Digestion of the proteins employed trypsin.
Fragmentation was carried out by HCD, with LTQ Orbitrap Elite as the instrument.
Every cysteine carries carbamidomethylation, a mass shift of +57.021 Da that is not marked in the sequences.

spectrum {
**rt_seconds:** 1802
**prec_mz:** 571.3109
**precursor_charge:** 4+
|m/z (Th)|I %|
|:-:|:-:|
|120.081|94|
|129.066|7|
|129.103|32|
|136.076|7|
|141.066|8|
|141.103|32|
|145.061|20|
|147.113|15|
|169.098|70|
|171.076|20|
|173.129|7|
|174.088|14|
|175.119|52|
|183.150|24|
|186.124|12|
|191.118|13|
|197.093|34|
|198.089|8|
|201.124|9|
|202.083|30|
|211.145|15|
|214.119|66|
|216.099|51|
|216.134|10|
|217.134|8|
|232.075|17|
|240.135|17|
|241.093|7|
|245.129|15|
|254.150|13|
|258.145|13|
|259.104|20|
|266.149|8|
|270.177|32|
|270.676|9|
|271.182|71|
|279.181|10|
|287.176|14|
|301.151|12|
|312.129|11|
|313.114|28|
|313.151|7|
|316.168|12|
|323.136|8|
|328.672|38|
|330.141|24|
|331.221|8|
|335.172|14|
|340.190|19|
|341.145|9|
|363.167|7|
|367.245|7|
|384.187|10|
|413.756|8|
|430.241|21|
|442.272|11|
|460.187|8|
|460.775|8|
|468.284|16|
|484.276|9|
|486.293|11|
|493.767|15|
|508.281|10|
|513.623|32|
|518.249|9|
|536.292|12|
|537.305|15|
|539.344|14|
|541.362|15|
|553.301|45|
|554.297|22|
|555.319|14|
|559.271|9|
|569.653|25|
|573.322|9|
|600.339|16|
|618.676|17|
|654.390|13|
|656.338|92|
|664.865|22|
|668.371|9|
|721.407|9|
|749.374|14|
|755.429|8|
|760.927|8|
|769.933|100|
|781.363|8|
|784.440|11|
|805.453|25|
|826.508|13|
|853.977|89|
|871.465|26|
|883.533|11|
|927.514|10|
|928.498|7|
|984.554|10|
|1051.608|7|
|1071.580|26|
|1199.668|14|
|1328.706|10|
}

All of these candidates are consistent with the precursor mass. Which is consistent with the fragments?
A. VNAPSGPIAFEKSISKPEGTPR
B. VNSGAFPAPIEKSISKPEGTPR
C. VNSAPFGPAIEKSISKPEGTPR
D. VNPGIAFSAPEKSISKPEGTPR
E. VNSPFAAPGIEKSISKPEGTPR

It is B, VNSGAFPAPIEKSISKPEGTPR. Matches among the b and y ions: 14 for A, 23 for B, 18 for C, 14 for D and 16 for E.

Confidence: 0.99
Peak labels: 769.93 y14(2+), 120.08 imm(F), 656.34 y6, 853.98 y16(2+), 169.10 PA internal, 214.12 b2, 175.12 y1, 216.10 SGA internal, 328.67 y6(2+), 197.09 b2-17, 513.62 y14(3+), 141.10 PA-28 internal, 202.08 NS internal, 871.47 y8, 1071.58 y10, 805.45 y15(2+), 569.65 y16(3+), 330.14 NSGA internal, 183.15 PI-28 internal, 664.87 y12(2+), 430.24 y4, 259.10 NSG internal, 145.06 SG internal, 340.19 PIE internal, 240.14 EK-18 internal, 618.68 y17(3+), 600.34 y11(2+), 468.28 PIEK internal, 211.15 PI internal, 537.31 y15(3+), 245.13 FP internal, 174.09 NS-28 internal, 555.32 PIEKS internal, 1199.67 y11, 258.15 EK internal, 186.12 a2, 536.29 y10(2+), 301.15 b3, 316.17 AFP internal, 784.44 y7, 508.28 PAPIE internal, 927.51 y17(2+), 984.55 y9, 216.13 KS internal, 341.15 b4-17, 201.12 SI internal, 721.41 y13(2+), 760.93 y14-18(2+), 266.15 PAP internal, 198.09 SGA-18 internal, 217.13 FP-28 internal, 129.07 GA internal, 173.13 SI-28 internal, 241.09 NSG-18 internal, 363.17 SGAF internal